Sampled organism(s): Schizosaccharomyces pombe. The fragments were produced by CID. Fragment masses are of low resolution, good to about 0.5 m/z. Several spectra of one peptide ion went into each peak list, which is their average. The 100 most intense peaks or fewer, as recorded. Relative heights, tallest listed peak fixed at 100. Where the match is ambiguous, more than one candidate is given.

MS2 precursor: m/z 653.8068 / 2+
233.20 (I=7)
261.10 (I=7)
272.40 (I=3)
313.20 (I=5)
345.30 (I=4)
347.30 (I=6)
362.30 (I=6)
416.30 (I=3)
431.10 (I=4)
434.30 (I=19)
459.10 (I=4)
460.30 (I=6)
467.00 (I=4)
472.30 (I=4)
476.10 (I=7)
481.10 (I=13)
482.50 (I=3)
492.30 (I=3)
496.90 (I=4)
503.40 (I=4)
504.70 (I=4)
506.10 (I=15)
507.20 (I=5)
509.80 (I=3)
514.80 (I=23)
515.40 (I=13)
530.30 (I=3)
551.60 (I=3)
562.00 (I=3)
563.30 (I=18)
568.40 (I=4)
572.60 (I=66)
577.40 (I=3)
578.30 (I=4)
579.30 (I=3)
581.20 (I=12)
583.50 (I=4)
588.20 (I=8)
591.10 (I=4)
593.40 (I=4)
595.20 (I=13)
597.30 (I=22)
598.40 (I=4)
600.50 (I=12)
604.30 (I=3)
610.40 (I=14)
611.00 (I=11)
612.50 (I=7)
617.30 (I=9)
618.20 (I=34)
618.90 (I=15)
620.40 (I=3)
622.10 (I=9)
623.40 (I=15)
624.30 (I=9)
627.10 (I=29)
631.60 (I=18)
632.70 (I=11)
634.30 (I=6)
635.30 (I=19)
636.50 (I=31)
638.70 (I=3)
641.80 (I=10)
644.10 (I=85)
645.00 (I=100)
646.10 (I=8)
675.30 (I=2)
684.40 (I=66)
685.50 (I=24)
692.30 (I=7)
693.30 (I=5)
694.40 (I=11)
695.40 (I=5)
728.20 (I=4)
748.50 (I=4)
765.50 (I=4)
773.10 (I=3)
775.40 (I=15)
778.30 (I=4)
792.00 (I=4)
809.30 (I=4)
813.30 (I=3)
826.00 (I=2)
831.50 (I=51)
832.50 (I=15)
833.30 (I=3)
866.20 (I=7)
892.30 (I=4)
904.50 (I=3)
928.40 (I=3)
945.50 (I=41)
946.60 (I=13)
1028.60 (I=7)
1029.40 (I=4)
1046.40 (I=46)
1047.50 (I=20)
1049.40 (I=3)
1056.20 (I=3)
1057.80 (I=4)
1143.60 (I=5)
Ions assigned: 233.20 -> a(2), 261.10 -> b(2), 347.30 -> y(3), 362.30 -> b(3), 434.30 -> y(4), 514.80 -> y(9)-H2O²⁺, 563.30 -> y(10)-H2O²⁺, 572.60 -> y(10)²⁺, 597.30 -> y(5), 598.40 -> y(5) M+1, 623.40 -> b(5), 645.00 -> precursor-H2O²⁺, 684.40 -> y(6), 685.50 -> y(6) M+1, 692.30 -> b(6)-H2O, 831.50 -> y(7), 832.50 -> y(7) M+1, 945.50 -> y(8), 946.60 -> y(8) M+1, 1028.60 -> y(9)-H2O, 1029.40 -> y(9)-H2O M+1, 1046.40 -> y(9), 1047.50 -> y(9) M+1, 1143.60 -> y(10)
Assignment: YPTNFSYSTAR
P(correct): 99%
Molecular formula: C59H83N15O19 | Calculated monoisotopic mass: 1305.5990 Da | Share of listed intensity explained: 49% | Bond coverage: 8 of 10 | Taxon: Schizosaccharomyces pombe | Order not fixed by the main ion series: T9-R11